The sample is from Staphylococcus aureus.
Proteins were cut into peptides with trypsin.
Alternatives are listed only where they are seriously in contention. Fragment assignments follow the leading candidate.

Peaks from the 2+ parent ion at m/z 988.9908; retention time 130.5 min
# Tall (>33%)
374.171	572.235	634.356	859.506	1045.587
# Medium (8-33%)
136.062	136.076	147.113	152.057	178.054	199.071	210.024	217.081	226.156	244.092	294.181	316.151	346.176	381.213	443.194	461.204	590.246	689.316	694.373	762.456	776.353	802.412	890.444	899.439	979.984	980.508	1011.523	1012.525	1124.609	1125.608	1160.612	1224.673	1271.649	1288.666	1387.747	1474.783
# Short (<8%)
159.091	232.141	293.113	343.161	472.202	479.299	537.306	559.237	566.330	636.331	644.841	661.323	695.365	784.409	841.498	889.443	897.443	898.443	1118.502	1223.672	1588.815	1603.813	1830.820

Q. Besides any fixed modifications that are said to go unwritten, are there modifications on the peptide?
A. Yes. Modification(s): cyclisation to pyroglutamate on the N-terminus.

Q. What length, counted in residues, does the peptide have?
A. Its length is 17 residues.

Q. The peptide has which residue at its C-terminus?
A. It is lysine (K).

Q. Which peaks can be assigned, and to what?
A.
y(1)	147.113
y(2)	294.181
y(3)	381.213
y(5)	537.306
y(6)	634.356
y(7)	762.456
y(8)	859.506
y(9)	1045.587
y(10)	1160.612
y(11)	1288.666
y(11)++	644.841
y(12)	1387.747
y(12)++	694.373
y(14)	1603.813
y(14)++	802.412
b(3)	374.171
b(4)	461.204
b(5)	590.246
b(6)	689.316
y(8)-H2O	841.498
y(11)-NH3	1271.649
y(11)-NH3++	636.331
b(4)-H2O	443.194
b(5)-H2O	572.235
a(3)	346.176
a(6)	661.323
precursor-H2O++	979.984
internal-SE-H2O	199.071
internal-SE	217.081
internal-PK	226.156
internal-QD	244.092
internal-VSE	316.151
internal-VQD	343.161
internal-EVQD	472.202
internal-PKPGV	479.299
internal-PKPGVS	566.330
imm. Y	136.076
imm. W	159.091

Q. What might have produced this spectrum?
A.
1. (pyro)-QYVSEVQDWPKPGVSFK (secure)

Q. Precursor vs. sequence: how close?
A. The error is -0.5 ppm relative to the theoretical m/z of 988.9913.

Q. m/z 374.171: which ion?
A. m/z 374.171 is b(3): the first 3 residues (QYV), charge 1+.

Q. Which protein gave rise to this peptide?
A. Adenine phosphoribosyltransferase (apt, P68780), residues 5 to 21; the same sequence is also encoded elsewhere (other genes: 2).

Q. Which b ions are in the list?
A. b3, b4, b5 and b6.